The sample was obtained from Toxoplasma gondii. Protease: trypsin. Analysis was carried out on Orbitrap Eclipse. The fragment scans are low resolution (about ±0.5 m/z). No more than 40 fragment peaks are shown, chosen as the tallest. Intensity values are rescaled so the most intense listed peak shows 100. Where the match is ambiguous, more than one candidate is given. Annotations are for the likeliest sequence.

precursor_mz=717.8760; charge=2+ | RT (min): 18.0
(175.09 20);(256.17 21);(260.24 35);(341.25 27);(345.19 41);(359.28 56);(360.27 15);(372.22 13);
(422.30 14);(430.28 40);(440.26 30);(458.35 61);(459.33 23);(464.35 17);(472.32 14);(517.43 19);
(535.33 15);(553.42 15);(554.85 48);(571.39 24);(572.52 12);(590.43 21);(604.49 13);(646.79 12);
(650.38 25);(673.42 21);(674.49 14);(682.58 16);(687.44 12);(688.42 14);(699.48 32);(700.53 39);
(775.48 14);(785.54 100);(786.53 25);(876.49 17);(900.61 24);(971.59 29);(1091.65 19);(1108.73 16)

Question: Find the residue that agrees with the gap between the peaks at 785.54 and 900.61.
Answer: The separation is 115.07, consistent with aspartate (D) at residue mass 115.03.

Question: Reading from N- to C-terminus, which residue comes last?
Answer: R = arginine.

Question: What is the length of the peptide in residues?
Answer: It contains 15 residues.

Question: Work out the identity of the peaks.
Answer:
| m/z | ion |
|---|---|
| 785.54 | y8 |
| 554.85 | y11^2 |
| 345.19 | y3 |
| 971.59 | y10 |
| 650.38 | b7 |
| 900.61 | y9 |
| 256.17 | b3 |
| 590.43 | y12^2 |
| 175.09 | y1 |
| 1091.65 | y11-NH3 |
| 517.43 | b6-H2O |
| 464.35 | b5 |
| 1108.73 | y11 |
| 682.58 | y14^2 |
| 535.33 | b6 |
| 688.42 | y7 |

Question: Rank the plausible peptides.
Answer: AALAHADPGSAQVAR
ID confidence: firm

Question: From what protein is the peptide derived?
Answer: SNARE associated Golgi protein (TGME49_248870, S8EVJ7), residues 151 to 165.

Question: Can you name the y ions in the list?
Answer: y1, y3, y7, y8, y9, y10, y11, y12 and y14.

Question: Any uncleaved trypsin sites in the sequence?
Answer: None.